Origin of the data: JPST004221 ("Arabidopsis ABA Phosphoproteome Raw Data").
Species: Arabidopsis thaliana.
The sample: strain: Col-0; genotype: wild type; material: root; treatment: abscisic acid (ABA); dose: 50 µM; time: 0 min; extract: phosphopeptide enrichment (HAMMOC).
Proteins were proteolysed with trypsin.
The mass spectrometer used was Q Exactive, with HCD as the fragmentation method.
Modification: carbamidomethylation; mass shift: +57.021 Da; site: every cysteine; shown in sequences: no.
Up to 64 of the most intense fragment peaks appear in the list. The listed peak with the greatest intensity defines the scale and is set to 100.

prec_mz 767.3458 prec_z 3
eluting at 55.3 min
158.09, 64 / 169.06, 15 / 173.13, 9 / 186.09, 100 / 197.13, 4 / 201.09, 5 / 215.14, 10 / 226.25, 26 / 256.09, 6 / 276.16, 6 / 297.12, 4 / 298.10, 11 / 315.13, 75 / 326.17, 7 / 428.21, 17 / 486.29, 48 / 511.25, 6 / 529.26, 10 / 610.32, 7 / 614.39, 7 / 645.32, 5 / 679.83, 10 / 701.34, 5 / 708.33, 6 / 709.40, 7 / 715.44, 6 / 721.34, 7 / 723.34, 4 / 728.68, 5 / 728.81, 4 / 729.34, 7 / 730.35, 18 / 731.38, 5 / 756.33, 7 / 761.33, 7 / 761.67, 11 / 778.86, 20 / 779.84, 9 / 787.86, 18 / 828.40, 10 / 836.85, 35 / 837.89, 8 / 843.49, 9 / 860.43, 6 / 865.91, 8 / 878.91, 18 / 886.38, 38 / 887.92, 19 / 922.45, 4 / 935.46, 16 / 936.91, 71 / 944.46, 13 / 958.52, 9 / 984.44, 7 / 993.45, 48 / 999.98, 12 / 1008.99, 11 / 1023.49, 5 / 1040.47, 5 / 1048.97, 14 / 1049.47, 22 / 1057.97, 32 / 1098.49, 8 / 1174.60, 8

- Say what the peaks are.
  y2 +EK	276.16
y4 +PL	486.29
y5 +K	614.39
y6 +T	715.44
y7 +Q	843.49
y8 +D	958.52
y10 +SE	1174.60
y11^2 +D	645.32
y12^2 +S(+79.97)	728.81
y14^2 +DT	836.85
y15^2 +V	886.38
y16^2 +T	936.91
y17^2 +L	993.45
y18^2 +E	1057.97
b2 +NA	186.09
b3 +E	315.13
b4 +L	428.21
b5 +T	529.26
y12-98^2	679.83
y13-98^2	730.35
y14-98^2	787.86
y16-98^2	887.92
y17-98^2	944.46
y17-18^2	984.44
y18-98^2	1008.99
y18-18^2	1048.97
b2-17	169.06
b3-18	297.12
b3-17	298.10
b5-18	511.25
b6-18	610.32
a2	158.09
prec-18^3	761.33
prec-17^3	761.67
internal-LT-18	197.13
internal-AE	201.09
internal-LT	215.14
y18-18^2 M+1	1049.47

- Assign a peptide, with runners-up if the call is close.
  NAELTVDTS(+79.97)DSEDQTKPLEK (confidence 0.95)

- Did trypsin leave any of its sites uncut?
  No, none.